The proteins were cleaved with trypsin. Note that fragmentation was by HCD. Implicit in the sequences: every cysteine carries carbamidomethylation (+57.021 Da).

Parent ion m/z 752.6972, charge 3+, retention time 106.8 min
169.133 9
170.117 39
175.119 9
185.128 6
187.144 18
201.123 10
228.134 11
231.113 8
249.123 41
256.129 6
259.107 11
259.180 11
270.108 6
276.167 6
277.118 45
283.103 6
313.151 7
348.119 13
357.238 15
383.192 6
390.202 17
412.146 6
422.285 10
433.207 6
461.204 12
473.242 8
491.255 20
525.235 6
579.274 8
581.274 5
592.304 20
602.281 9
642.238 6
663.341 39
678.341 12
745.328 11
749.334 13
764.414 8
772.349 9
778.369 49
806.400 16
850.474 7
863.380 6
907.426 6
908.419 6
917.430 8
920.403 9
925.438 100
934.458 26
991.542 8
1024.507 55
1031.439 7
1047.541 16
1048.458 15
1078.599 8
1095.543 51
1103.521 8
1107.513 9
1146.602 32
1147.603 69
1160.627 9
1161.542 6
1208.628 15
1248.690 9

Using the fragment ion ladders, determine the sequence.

Precursor neutral mass is 2255.070 Da (m/z 752.6972, charge state 3+).

The y ions, taken from the C-terminus, build up from water plus a proton (19.018):
y1 175.119: +156.101 = R
y2 276.167: +101.048 = T
y 592.304: +316.137 = a gap that could be C(+57.02) + R
y 663.341: +71.037 = A
y 778.369: +115.028 = D
y 925.438: +147.069 = F
y 1024.507: +99.069 = V
y 1095.543: +71.036 = A
y 1208.628: +113.085 = L/I
Final y -> MH+: 1047.45 = a gap that this step does not resolve

b-ion series, N-terminus onward, starting at 1.007 (a proton):
b2 277.118: +276.111 = a gap that could be E + F
b3 390.202: +113.084 = L/I
b4 491.255: +101.053 = T
b6 749.334: +258.079 = perhaps E + E
b7 863.380: +114.046 = N
b8 920.403: +57.023 = G
b9 1048.458: +128.055 = Q
b10 1161.542: +113.084 = L/I

Together the steps give <276.111>LT<258.079>NGQLAVFDA<316.137>TR, with each open stretch written as its mass. Each L may be isoleucine.

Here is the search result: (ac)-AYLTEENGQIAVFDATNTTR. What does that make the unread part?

276.111 Da is (ac)-AY, whose residues add up to 276.111.
258.079 Da is EE, whose residues add up to 258.085.
316.137 Da is TNT, whose residues add up to 316.138.
Its calculated mass is 2255.071 Da, and the precursor gives 2255.070.

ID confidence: 99%
Peak labels: 175.12 (y1+); 185.13 (int(IA)); 249.12 (a2+); 259.11 (b2-H2O+); 276.17 (y2+); 277.12 (b2+); 390.20 (b3+); 433.21 (int(AVFD)); 473.24 (b4-H2O+); 491.26 (b4+); 592.30 (y5+); 602.28 (b5-H2O+); 663.34 (y6+); 749.33 (b6+); 778.37 (y7+); 863.38 (b7+); 907.43 (y8-H2O+); 908.42 (y8-NH3+); 920.40 (b8+); 925.44 (y8+); 1024.51 (y9+); 1031.44 (b9-NH3+); 1048.46 (b9+); 1095.54 (y10+); 1161.54 (b10+); 1208.63 (y11+)